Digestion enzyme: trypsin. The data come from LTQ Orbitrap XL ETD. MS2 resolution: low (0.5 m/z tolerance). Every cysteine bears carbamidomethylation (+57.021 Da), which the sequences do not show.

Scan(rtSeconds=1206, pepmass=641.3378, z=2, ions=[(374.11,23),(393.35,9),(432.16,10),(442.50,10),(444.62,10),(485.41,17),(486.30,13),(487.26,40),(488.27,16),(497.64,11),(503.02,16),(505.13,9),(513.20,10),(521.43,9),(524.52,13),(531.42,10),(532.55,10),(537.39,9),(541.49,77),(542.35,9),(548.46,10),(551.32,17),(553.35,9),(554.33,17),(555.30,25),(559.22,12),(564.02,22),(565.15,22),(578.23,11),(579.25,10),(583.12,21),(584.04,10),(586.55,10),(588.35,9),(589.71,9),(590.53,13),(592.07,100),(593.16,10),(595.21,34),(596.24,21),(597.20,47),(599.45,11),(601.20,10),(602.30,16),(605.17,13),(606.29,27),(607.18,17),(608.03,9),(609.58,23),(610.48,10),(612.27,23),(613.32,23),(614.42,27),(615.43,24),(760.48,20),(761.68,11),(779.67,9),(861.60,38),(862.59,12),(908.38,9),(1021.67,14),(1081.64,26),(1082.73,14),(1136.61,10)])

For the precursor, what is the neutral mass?
The m/z less the proton mass (1.00728), all multiplied by 2, is 1280.661 Da.

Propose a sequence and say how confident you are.
VTGYTKEEINK
Confidence: confident
Could also be: none in contention

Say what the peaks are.
374.11 -> y3 | 393.35 -> a4 | 541.49 -> y9²⁺ | 592.07 -> y10²⁺ | 760.48 -> y6 | 861.60 -> y7 | 862.59 -> y7 M+1 | 908.38 -> b8 | 1021.67 -> b9 | 1081.64 -> y9 | 1082.73 -> y9 M+1

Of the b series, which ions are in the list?
b8 and b9.

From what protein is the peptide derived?
Malate dehydrogenase (TCDM_04026, V5BHN5), residues 62 to 72.

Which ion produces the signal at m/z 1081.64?
That peak, m/z 1081.64, is y9: the last 9 residues (GYTKEEINK), charge 1+.

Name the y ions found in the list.
y3, y6, y7, y9 and y10.